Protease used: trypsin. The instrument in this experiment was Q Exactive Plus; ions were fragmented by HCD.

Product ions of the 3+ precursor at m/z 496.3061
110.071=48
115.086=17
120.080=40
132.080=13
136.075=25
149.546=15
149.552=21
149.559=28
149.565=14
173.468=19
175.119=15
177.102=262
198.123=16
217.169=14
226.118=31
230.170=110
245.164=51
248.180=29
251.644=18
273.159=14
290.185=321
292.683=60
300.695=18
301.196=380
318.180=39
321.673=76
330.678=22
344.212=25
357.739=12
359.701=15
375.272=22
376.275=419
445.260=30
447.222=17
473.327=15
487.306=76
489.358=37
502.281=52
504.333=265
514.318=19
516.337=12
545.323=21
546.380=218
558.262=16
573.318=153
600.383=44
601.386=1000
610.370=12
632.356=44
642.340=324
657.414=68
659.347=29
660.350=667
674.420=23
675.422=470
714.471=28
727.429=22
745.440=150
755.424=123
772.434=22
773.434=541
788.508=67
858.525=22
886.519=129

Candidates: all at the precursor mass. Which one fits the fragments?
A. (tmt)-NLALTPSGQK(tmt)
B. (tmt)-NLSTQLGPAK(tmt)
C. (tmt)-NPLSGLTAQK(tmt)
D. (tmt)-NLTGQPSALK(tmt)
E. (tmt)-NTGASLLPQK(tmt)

Answer: E ((tmt)-NTGASLLPQK(tmt)). Matched b and y ion counts: 4 for A, 8 for B, 3 for C, 3 for D and 13 for E.

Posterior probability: 0.99
Annotated peaks:
internal PQ-CO: 198.123
internal PQ: 226.118
cleaved tag: 230.170
y3-NH3++: 292.683
y3++: 301.196
b1: 344.212
y4++: 357.739
y1: 376.275
b2: 445.260
y2-NH3: 487.306
b3: 502.281
y2: 504.333
a4: 545.323
b4: 573.318
y3: 601.386
a5: 632.356
b5-H2O: 642.340
b5: 660.350
y4: 714.471
a6: 745.440
b6-H2O: 755.424
b6: 773.434
a7: 858.525
b7: 886.519